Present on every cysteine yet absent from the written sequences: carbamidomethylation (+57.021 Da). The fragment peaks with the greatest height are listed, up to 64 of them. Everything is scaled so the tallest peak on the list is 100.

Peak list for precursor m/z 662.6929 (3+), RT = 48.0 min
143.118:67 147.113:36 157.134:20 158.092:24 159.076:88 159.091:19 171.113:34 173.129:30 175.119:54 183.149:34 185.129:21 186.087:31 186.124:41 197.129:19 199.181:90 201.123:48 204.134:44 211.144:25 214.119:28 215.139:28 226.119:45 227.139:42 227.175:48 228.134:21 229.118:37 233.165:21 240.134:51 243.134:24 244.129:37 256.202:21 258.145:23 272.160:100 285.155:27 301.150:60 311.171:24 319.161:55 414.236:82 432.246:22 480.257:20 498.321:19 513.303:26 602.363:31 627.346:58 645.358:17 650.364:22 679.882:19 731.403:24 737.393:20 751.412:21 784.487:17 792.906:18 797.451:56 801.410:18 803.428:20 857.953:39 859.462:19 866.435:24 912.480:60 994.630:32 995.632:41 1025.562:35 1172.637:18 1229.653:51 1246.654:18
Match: SALLEDKGFLDGLNVIN[Ammonia-loss]GK, probability 75%
What each peak is:
272.160: b3
159.076: b2
414.236: y4
912.480: y9
301.150: y3
627.346: y6
797.451: y8
1229.653: y12
204.134: y2
186.124: y2-18
857.953: y16^2
147.113: y1
1025.562: y10
285.155: internal GLN
513.303: y5
792.906: y15-17^2
1172.637: y11
801.410: y15^2

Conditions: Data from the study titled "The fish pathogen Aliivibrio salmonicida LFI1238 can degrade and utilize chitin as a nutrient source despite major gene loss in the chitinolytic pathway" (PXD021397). The sample was prepared from Aliivibrio salmonicida LFI1238. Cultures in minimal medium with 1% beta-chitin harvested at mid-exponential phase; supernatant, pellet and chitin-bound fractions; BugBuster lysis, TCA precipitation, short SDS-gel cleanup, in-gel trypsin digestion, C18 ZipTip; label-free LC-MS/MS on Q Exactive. The sample: strain: LFI1238; medium: minimal medium with 1% beta-chitin as sole carbon source; time: mid-exponential phase. Proteolysis was carried out with trypsin. Instrument and fragmentation method: Q Exactive, HCD.